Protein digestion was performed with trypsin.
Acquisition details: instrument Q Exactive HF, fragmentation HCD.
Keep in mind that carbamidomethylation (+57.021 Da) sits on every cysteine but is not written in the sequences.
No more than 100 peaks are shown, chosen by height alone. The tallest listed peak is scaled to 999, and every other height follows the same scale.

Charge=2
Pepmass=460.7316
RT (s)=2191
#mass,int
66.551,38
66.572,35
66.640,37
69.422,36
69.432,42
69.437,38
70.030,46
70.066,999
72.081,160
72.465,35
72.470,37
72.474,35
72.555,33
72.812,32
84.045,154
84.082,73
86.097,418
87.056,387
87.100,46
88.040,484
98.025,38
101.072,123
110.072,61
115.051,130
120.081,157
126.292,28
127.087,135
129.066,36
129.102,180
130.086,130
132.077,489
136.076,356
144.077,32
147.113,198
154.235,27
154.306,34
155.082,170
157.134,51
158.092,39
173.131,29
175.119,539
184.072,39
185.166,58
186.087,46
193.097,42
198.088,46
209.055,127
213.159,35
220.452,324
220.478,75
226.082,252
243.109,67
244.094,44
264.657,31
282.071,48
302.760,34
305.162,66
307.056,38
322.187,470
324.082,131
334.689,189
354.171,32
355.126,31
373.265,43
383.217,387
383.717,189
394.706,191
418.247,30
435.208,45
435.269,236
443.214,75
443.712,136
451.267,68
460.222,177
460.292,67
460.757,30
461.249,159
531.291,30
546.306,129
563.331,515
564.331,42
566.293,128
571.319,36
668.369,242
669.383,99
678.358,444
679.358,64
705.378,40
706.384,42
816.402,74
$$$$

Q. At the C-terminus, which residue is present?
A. Arginine (R).

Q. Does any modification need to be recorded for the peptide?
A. Nope.

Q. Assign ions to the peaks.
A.
mz,ion
175.119,y(1)
322.187,y(2)
435.269,y(3)
563.331,y(4)
678.358,y(5)
243.109,b(2)
158.092,y(1)-NH3
305.162,y(2)-NH3
418.247,y(3)-NH3
546.306,y(4)-NH3
394.706,y(6)-H2O(2+)
226.082,b(2)-NH3
87.056,a(1)
84.045,imm Q-NH3
86.097,imm L/I
88.040,imm D
101.072,imm Q
120.081,imm F
87.100,imm L/I+i
564.331,y(4)+i
679.358,y(5)+i

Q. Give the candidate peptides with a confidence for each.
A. NQDQLFR [99%]

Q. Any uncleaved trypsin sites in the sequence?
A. Missed sites: 0.

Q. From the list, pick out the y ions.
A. y1, y2, y3, y4 and y5.